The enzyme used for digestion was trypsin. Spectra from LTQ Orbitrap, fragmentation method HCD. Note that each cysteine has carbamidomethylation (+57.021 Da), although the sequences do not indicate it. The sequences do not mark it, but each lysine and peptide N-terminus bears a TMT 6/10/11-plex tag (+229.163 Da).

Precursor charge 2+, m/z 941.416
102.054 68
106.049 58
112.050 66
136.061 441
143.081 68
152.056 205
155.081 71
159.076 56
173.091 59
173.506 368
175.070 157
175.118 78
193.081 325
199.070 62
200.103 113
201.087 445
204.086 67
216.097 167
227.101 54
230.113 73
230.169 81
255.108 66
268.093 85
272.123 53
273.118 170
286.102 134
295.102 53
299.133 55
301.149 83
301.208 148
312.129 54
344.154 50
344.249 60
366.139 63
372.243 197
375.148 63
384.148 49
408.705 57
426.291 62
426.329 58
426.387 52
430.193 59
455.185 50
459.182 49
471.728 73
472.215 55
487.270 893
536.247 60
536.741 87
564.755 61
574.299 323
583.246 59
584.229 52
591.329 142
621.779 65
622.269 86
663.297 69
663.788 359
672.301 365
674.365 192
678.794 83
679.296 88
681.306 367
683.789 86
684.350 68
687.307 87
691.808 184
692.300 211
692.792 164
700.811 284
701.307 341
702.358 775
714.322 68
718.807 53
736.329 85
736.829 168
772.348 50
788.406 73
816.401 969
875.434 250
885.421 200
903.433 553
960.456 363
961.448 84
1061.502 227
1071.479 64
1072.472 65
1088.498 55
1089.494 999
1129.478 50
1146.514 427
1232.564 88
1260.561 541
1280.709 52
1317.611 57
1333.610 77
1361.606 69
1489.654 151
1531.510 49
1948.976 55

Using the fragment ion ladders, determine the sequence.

With m/z 941.416 and charge 2+, the precursor has a neutral mass of 1880.817 Da.

y-ion ladder, read starting at the C-terminus, from H2O plus a proton (19.018):
y1 106.049: +87.031 = S
y2 193.081: +87.032 = S
y? 622.269: +429.188 = an unresolved gap
From the end of the y ladder to the whole peptide (MH+): 1259.56 = an unresolved gap

Take a proton (1.007) as the start and read the b series from the N-terminus:
b1 301.208: +300.201 = A with the terminal +229.16
b2 372.243: +71.035 = A
b3 487.270: +115.027 = D
b4 574.299: +87.029 = S
b5 702.358: +128.059 = Q
b6 816.401: +114.043 = N
b7 903.433: +87.032 = S
b8 960.456: +57.023 = G
b9 1089.494: +129.038 = E
b10 1146.514: +57.020 = G
b11 1260.561: +114.047 = N
b12 1361.606: +101.045 = T
b? 1489.654: +128.048 = a gap that could be Q, or A + G

b 1489.654 plus y 193.081 differs from the neutral mass plus two protons by 200.10 = a gap that could be A + E, or L/I + S, or T + V

The steps fix AADSQNSGEGNT[128.048 Da][200.10 Da]SS, where a mass stands for residues that they leave open.

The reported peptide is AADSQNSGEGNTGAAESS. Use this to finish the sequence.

- GA: calculated 128.059, observed 128.048
- AE: calculated 200.080, observed 200.10
Whole peptide: calculated 1880.819 Da, measured 1880.817.

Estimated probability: 99%
Fragment assignments: y1 +S at 106.049 | y2 +S at 193.081 | y7 at 622.269 | b1 +A at 301.208 | b2 +A at 372.243 | b3 +D at 487.270 | b4 +S at 574.299 | b5 +Q at 702.358 | b6 +N at 816.401 | b7 +S at 903.433 | b8 +G at 960.456 | b9 +E at 1089.494 | b10 +G at 1146.514 | b11 +N at 1260.561 | b12 +T at 1361.606 | b14 +GA at 1489.654 | y2-H2O at 175.070 | y4-H2O at 375.148 | b5-H2O at 684.350 | b7-H2O at 885.421 | b9-H2O at 1071.479 | b9-NH3 at 1072.472 | b10-NH3 at 1129.478 | a2 at 344.249 | a5 at 674.365 | a6 at 788.406 | a7 at 875.434 | a9 at 1061.502 | a11 at 1232.564 | a12 at 1333.610 | internal AA at 143.081 | internal TG at 159.076 | internal AE-CO at 173.091 | internal GAA at 200.103 | internal AE at 201.087 | internal SQ at 216.097 | internal TGA at 230.113 | internal GNT-H2O at 255.108 | internal AAE at 272.123 | internal GNT at 273.118 | internal TGAA at 301.149 | internal NTGA at 344.154 | Imm-E at 102.054 | cleaved tag at 230.169